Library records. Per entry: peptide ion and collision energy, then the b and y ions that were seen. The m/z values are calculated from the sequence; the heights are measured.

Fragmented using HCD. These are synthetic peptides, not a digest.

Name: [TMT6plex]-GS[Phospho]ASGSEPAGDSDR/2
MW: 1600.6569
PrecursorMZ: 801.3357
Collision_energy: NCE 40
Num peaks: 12
175.119 95 y1
287.192 24 b1
359.162 6 y7^2
377.178 100 y3
454.190 5 b2
492.205 6 y4
549.226 11 y5
717.316 75 y7
933.391 7 y9
990.412 8 y10
1077.444 10 y11
1148.481 15 y12

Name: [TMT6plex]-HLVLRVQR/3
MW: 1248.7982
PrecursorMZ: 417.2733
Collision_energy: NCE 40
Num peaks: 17
175.119 81 y1
184.118 15 b1^2
240.660 5 b2^2
290.194 2 b3^2
303.178 12 y2
336.219 4 y5^2
367.229 100 b1
385.753 4 y6^2
402.246 22 y3
424.787 9 b5^2
442.295 11 y7^2
480.313 50 b2
538.351 5 b7^2
579.382 18 b3
692.466 3 b4
770.500 4 y6
883.584 3 y7

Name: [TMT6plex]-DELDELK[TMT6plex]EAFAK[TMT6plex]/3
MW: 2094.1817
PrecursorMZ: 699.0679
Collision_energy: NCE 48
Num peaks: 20
345.197 100 b1
376.276 59 y1
447.313 41 y2
474.240 69 b2
576.363 4 y6^2
587.324 20 b3
594.381 22 y3
632.905 3 y7^2
651.371 8 b7^2
665.418 22 y4
697.426 4 y8^2
702.351 84 b4
715.893 14 b8^2
751.411 7 b9^2
754.940 1 y9^2
794.461 14 y5
824.945 2 b10^2
831.393 48 b5
944.477 18 b6
1151.719 1 y6

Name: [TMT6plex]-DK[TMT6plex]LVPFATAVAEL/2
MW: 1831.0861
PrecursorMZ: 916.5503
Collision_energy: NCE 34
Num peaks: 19
132.102 3 y1
261.145 3 y2
332.182 3 y3
345.197 9 b1
579.868 48 b6^2
615.387 68 b7^2
665.910 96 b8^2
701.429 100 b9^2
702.455 7 b2
750.963 31 b10^2
786.482 12 b11^2
815.539 17 b3
851.003 4 b12^2
914.608 38 b4
1158.729 3 b6
1229.766 4 b7
1330.813 2 b8
1401.851 3 b9
1500.919 1 b10

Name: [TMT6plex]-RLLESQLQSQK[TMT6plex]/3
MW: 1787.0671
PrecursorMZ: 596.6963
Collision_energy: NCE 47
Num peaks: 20
193.639 23 b1^2
250.181 7 b2^2
306.723 8 b3^2
371.245 40 b4^2
376.276 100 y1
386.271 29 b1
414.761 25 b5^2
478.790 48 b6^2
499.355 7 b2
504.334 31 y2
535.332 11 b7^2
591.366 74 y3
599.361 7 b8^2
612.439 7 b3
719.425 19 y4
741.482 27 b4
828.514 25 b5
832.509 8 y5
956.573 26 b6
1069.657 4 b7